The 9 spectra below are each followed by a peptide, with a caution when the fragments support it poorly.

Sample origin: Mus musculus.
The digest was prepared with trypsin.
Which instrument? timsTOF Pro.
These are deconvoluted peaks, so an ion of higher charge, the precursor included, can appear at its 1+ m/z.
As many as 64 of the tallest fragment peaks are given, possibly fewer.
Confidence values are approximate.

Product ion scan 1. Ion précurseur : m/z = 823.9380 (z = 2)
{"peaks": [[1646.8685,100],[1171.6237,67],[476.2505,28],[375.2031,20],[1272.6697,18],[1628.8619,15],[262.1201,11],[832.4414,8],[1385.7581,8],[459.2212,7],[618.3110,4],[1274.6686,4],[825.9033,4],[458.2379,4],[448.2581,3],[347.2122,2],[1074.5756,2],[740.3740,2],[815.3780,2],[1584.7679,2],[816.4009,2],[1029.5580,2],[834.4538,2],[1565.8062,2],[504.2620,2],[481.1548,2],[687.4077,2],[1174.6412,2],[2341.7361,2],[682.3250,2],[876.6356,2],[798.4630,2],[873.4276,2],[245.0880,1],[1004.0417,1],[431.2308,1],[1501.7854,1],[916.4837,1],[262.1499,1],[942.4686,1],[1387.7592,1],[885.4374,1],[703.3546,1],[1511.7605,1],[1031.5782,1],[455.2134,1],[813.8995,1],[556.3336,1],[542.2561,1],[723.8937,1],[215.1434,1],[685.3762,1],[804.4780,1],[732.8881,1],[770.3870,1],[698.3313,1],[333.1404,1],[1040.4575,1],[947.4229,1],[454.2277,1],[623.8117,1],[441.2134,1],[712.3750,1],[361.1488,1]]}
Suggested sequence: FNITPEIK(+86.04)NDIEK
Assignment confidence: 90%
Annotation: 262.12 = b2 | 347.21 = a3 | 375.20 = b3 | 448.26 = a4 | 458.24 = b4-H2O | 459.22 = b4-NH3 | 476.25 = b4 | 504.26 = y4 | 618.31 = y5 | 832.44 = y6 | 1029.56 = b8 | 1074.58 = y8 | 1171.62 = y9 | 1272.67 = y10 | 1385.76 = y11 | 1646.87 = precursor

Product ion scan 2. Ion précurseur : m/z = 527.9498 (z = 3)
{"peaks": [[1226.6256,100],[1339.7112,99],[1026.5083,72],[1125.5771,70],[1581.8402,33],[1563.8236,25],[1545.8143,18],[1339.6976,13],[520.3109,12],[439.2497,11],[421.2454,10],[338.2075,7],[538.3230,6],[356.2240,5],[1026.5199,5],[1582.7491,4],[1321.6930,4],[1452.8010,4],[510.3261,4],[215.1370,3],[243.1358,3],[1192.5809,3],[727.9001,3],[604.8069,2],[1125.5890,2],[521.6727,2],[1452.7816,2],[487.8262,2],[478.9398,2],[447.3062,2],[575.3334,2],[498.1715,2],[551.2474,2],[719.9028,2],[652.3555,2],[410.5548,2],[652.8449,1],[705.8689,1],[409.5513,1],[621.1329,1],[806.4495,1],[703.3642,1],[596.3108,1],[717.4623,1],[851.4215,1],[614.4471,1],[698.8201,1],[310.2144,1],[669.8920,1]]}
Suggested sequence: ELLTVGQEHWK(+86.04)R
Assignment confidence: 85%
Annotation: 215.14 = a2 | 243.14 = b2 | 338.21 = b3-H2O | 356.22 = b3 | 409.55 = y9+++ | 439.25 = b4-H2O | 538.32 = b5-H2O | 575.33 = y3 | 604.81 = y9-H2O++ | 1026.51 = y7 | 1125.58 = y8 | 1226.63 = y9 | 1321.69 = y10-H2O | 1339.71 = y10 | 1452.80 = y11 | 1581.84 = precursor

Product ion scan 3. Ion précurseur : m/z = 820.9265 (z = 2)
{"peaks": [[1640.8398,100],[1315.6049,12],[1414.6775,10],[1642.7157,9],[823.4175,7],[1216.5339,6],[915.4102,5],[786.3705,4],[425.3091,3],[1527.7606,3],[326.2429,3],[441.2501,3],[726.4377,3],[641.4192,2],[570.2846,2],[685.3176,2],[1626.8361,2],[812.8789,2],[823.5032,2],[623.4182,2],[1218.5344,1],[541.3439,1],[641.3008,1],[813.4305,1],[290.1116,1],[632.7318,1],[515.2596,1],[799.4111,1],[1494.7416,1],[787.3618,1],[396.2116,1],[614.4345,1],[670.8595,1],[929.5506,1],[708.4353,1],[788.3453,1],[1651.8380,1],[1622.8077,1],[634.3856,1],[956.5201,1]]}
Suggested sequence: LLVVDK(+58.01)ETDEFFK
Assignment confidence: 75%
Annotation: 326.24 = b3 | 425.31 = b4 | 441.25 = y3 | 570.28 = y4 | 685.32 = y5 | 708.44 = b6-H2O | 726.44 = b6 | 786.37 = y6 | 915.41 = y7 | 956.52 = b8 | 1216.53 = y9 | 1315.60 = y10 | 1414.68 = y11 | 1494.74 = b12 | 1527.76 = y12 | 1640.84 = precursor

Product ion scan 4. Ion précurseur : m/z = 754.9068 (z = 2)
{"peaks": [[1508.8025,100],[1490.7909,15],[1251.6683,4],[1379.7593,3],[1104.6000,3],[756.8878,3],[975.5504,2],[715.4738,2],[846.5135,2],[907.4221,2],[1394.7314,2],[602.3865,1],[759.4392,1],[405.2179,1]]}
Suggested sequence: EKFEEMIK(+86.04)QIK
Assignment confidence: 35%
Annotation: 405.22 = b3 | 602.39 = y4 | 715.47 = y5 | 846.51 = y6 | 907.42 = b7 | 975.55 = y7 | 1104.60 = y8 | 1251.67 = y9 | 1379.76 = y10 | 1508.80 = precursor

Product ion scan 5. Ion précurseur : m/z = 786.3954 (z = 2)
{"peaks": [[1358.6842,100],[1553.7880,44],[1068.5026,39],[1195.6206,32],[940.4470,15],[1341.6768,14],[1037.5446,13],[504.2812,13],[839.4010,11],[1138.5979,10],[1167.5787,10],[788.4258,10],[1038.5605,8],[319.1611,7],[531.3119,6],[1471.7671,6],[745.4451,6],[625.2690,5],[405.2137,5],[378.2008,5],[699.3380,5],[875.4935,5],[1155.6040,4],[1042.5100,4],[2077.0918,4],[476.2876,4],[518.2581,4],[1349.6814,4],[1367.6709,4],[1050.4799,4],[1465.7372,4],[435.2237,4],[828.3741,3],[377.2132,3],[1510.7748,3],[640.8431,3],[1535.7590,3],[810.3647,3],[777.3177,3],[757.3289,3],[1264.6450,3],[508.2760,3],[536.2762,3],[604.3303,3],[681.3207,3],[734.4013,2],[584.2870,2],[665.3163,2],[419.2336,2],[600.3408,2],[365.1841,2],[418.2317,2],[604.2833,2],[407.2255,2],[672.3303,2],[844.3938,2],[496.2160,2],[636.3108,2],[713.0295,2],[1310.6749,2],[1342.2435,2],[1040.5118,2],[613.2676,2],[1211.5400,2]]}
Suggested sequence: GFSLVQTK(+86.04)EMSMK
Assignment confidence: 90%
Annotation: 365.18 = y3 | 405.21 = b4 | 476.29 = a5 | 504.28 = b5 | 584.29 = y9++ | 625.27 = y5 | 640.84 = y10++ | 839.40 = y6 | 940.45 = y7 | 1050.48 = y8-H2O | 1068.50 = y8 | 1167.58 = y9 | 1349.68 = y11-H2O | 1367.67 = y11

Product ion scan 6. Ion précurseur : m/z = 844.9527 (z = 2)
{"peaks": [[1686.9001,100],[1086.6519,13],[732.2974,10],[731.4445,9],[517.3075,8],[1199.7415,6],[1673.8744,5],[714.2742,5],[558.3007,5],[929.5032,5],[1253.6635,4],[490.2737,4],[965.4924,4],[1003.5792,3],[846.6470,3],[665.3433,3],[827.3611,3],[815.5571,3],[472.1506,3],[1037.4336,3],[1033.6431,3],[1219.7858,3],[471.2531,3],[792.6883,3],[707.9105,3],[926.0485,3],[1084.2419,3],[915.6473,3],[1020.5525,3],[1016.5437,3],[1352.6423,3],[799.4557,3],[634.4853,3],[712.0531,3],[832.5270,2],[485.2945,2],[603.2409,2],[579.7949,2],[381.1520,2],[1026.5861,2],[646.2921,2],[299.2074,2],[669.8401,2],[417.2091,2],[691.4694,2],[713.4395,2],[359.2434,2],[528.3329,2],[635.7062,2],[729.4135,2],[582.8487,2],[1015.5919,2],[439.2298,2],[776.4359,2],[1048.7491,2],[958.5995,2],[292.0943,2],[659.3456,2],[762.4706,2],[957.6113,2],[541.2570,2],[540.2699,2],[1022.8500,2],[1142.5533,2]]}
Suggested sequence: EEC(+57.02)ALEIIK(+86.04)GTALR
Assignment confidence: 40%
Annotation: 359.24 = y3 | 472.15 = b4-H2O | 517.31 = y5 | 603.24 = b5 | 713.44 = y6-H2O | 714.27 = b6-H2O | 731.44 = y6 | 732.30 = b6 | 827.36 = b7-H2O | 957.61 = y8 | 1086.65 = y9 | 1199.74 = y10

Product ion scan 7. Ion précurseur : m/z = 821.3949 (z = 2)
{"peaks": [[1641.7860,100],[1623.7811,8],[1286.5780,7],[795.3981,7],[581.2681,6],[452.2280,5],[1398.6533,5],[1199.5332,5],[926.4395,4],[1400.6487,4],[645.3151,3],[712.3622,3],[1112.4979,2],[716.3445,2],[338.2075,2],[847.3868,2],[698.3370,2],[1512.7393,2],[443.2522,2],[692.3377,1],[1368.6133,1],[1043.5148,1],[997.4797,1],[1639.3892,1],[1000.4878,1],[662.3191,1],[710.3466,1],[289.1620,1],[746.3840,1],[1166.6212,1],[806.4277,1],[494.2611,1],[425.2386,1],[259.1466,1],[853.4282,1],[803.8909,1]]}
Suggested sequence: ELLSSDAMK(+86.04)EYNR
Assignment confidence: 90%
Annotation: 289.16 = y2 | 338.21 = b3-H2O | 425.24 = b4-H2O | 443.25 = b4 | 452.23 = y3 | 581.27 = y4 | 645.32 = b6 | 698.34 = b7-H2O | 716.34 = b7 | 795.40 = y5 | 847.39 = b8 | 926.44 = y6 | 997.48 = y7 | 1043.51 = b9-H2O | 1112.50 = y8 | 1199.53 = y9 | 1286.58 = y10 | 1512.74 = y12 | 1641.79 = precursor

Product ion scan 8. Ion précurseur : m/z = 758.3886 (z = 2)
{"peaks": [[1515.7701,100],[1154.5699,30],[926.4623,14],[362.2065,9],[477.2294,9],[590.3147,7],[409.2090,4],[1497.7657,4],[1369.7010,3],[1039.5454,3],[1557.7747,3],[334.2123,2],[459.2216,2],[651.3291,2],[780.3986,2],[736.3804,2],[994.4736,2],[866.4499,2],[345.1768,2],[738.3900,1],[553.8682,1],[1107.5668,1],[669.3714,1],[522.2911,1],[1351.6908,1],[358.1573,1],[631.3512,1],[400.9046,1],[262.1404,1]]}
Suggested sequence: FK(+86.04)DIFQEIFDK
Assignment confidence: 90%
Annotation: 262.14 = y2 | 334.21 = a2 | 345.18 = b2-NH3 | 362.21 = b2 | 409.21 = y3 | 459.22 = b3-H2O | 477.23 = b3 | 522.29 = y4 | 590.31 = b4 | 651.33 = y5 | 926.46 = y7 | 994.47 = b7 | 1039.55 = y8 | 1107.57 = b8 | 1154.57 = y9 | 1351.69 = y10-NH3 | 1515.77 = precursor

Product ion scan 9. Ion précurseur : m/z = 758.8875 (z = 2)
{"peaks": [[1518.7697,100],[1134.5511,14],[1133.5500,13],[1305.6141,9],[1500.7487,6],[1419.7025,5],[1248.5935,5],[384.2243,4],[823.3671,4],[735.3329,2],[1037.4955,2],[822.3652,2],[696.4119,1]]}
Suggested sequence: VLGNPK(+86.04)SDEMNVK
Assignment confidence: 35%
Annotation: 384.22 = b4 | 735.33 = y6 | 822.37 = y7 | 1133.55 = y9 | 1134.55 = y9 13C